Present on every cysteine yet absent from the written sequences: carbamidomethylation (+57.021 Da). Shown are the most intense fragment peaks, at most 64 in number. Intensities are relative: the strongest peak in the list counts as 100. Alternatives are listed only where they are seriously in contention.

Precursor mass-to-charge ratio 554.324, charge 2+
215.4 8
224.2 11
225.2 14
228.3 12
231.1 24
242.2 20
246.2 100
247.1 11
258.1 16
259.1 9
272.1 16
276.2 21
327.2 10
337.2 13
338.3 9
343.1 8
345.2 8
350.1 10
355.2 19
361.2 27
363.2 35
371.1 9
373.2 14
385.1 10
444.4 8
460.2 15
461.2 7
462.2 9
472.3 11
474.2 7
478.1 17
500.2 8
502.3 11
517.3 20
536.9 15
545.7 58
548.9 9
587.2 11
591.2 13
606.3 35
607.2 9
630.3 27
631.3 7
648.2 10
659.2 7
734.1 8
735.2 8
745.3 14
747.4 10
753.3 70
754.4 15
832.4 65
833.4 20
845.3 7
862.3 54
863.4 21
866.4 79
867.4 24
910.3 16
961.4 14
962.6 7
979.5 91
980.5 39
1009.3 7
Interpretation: KLIFGSVSEK
Confidence: high, 99%
PTMs: none | Elemental formula: C51H86N12O15 | Intensity explained: 55% | Cleavages seen: 8 of 9 | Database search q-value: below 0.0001 | Protein: Stress response protein NhaX (nhaX, O07552) | Order not fixed by the main ion series: G5-S6
Peak annotations: b2-18 (224.2); b2-17 (225.2); b2 (242.2); y2-18 (258.1); y2 (276.2); a3 (327.2); b3-18 (337.2); y3-18 (345.2); b3 (355.2); y3 (363.2); y4 (462.2); a4 (474.2); b4 (502.3); parent-18^2 (545.7); y6 (606.3); y6 M+1 (607.2); b7 (745.3); y7 (753.3); y7 M+1 (754.4); b8 (832.4); b8 M+1 (833.4); y8 (866.4); y8 M+1 (867.4); b9 (961.4); y9 (979.5); y9 M+1 (980.5)

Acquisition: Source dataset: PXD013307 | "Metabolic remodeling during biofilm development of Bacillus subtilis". Taxonomy: Bacillus subtilis subsp. subtilis NCIB 3610 = ATCC 6051 = DSM 10. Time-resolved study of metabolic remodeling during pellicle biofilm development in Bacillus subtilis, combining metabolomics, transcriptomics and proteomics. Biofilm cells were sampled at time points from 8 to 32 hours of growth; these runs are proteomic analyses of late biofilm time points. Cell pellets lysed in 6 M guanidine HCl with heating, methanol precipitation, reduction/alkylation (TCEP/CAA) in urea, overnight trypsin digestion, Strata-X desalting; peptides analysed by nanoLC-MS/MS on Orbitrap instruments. Recorded for this sample: strain: NCIB 3610; material: pellicle biofilm cells; time: 32 h. Enzyme used for proteolysis: trypsin. Fragmentation was done with HCD. Expect fragment mass errors of up to 0.5 m/z.